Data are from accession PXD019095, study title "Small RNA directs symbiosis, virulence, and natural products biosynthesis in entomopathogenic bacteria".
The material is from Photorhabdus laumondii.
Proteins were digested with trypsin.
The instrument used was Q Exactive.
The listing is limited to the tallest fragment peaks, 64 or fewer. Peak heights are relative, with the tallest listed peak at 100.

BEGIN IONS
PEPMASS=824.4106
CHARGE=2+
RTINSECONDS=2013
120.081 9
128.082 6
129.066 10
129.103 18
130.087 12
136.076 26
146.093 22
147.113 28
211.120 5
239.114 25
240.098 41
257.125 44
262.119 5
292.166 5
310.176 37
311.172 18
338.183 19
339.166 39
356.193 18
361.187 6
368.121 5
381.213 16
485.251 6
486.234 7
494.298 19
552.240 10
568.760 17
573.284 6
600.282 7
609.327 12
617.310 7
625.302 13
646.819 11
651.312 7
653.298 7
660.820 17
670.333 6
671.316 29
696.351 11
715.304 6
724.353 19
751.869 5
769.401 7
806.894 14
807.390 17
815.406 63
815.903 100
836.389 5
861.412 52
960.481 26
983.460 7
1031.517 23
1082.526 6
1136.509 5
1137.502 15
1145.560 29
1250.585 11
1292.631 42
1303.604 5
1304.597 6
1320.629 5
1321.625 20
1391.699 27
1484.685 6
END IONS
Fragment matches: y(1)+ (147.113); y(2)+ (310.176); y(3)+ (381.213); y(4)+ (494.298); y(5)+ (609.327); y(6)+ (724.353); y(7)+ (861.412); y(8)+ (960.481); y(9)+ (1031.517); y(10)+ (1145.560); y(10)++ (573.284); y(11)+ (1292.631); y(11)++ (646.819); y(12)+ (1391.699); y(12)++ (696.351); b(2)+ (257.125); b(3)+ (356.193); b(5)+ (617.310); y(1)-H2O+ (129.103); y(1)-NH3+ (130.087); y(2)-H2O+ (292.166); y(13)-NH3++ (751.869); b(2)-H2O+ (239.114); b(2)-NH3+ (240.098); b(3)-H2O+ (338.183); b(3)-NH3+ (339.166); b(4)-H2O+ (485.251); b(4)-NH3+ (486.234); b(5)-NH3+ (600.282); b(6)-H2O+ (670.333); b(6)-NH3+ (671.316); b(7)-H2O+ (769.401); b(10)-H2O+ (1136.509); b(10)-NH3+ (1137.502); b(10)-H2O++ (568.760); b(11)-NH3+ (1250.585); b(11)-H2O++ (625.302); b(12)-H2O+ (1320.629); b(12)-NH3+ (1321.625); b(12)-H2O++ (660.820); b(13)-NH3+ (1484.685); prec-H2O++ (815.406); prec-NH3++ (815.903); internal FN (262.119); internal VFN (361.187); internal HDD (368.121); F immonium (120.081); Y immonium (136.076)
Top candidate: QQVFNAVHDDLAYK
Probability: 0.99
PTMs: none; Monoisotopic mass: 1646.8053 Da; Explained intensity: 86%; Cleavages seen: 12 of 13; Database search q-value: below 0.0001; Protein match: Hemin-degrading factor (GPY51_01925, A0A6L9JJ53); Residues: 211-224; Protein's organism: Photorhabdus laumondii; Observed mass: 1646.807 Da; Order not fixed by the main ion series: none